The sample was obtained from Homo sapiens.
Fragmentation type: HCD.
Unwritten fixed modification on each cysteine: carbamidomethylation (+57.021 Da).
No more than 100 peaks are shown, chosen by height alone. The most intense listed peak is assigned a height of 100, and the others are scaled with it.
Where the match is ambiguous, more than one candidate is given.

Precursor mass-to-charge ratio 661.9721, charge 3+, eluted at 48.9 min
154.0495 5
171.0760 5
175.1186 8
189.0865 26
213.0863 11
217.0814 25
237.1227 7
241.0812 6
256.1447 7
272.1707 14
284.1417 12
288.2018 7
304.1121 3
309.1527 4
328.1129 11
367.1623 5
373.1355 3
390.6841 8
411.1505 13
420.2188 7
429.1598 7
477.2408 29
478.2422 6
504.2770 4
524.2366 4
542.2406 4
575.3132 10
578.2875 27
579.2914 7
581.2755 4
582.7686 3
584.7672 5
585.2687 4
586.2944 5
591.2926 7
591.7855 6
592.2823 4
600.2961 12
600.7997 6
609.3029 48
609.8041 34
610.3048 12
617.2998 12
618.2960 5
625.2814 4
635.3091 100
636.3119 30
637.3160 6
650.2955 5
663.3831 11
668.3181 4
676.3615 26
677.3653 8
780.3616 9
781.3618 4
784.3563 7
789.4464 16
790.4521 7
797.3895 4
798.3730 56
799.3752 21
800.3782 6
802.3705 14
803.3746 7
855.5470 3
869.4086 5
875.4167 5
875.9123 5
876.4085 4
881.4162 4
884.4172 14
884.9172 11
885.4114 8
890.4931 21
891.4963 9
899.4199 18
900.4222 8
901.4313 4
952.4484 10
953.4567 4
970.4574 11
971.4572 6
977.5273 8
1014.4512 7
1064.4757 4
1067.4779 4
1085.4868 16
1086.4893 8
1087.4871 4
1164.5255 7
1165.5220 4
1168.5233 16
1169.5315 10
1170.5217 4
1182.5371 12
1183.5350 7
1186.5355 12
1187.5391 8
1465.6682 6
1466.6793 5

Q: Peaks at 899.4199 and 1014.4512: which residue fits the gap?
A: The interval measures 115.0313 and matches aspartate (D), residue mass 115.0269.

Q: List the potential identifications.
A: SESSKPWPDATYGTGSASR
Chance of being right: 0.99

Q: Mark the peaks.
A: 175.1186: y1, 189.0865: a2, 213.0863: PD internal, 217.0814: b2, 304.1121: b3, 309.1527: y7-H2O++, 373.1355: b4-H2O, 390.6841: y8-H2O++, 420.2188: y4, 477.2408: y5, 478.2422: y5 isotope, 578.2875: y6, 579.2914: y6 isotope, 582.7686: y12-H2O++, 584.7672: b11-H2O++, 585.2687: b11-H2O++ isotope, 617.2998: y7-H2O, 635.3091: y7, 636.3119: y7 isotope, 637.3160: y7 2nd isotope, 780.3616: y8-H2O, 781.3618: y8-H2O isotope, 784.3563: b7-H2O, 797.3895: y15++, 798.3730: y8, 799.3752: y8 isotope, 800.3782: y8 2nd isotope, 802.3705: b7, 803.3746: b7 isotope, 875.4167: y17-H2O++, 875.9123: y17-H2O++ isotope, 876.4085: y17-H2O++ 2nd isotope, 881.4162: b8-H2O, 884.4172: y17++, 884.9172: y17++ isotope, 885.4114: y17++ 2nd isotope, 899.4199: b8, 900.4222: b8 isotope, 901.4313: b8 2nd isotope, 952.4484: y10-H2O, 953.4567: y10-H2O isotope, 970.4574: y10, 971.4572: y10 isotope, 1014.4512: b9, 1067.4779: b10-H2O, 1085.4868: b10, 1086.4893: b10 isotope, 1087.4871: b10 2nd isotope, 1164.5255: y12-H2O, 1165.5220: y12-H2O isotope, 1168.5233: b11-H2O, 1169.5315: b11-H2O isotope, 1182.5371: y12, 1183.5350: y12 isotope, 1186.5355: b11, 1187.5391: b11 isotope, 1465.6682: y14, 1466.6793: y14 isotope

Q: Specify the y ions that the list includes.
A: y1, y4, y5, y6, y7, y8, y10, y12, y14, y15 and y17.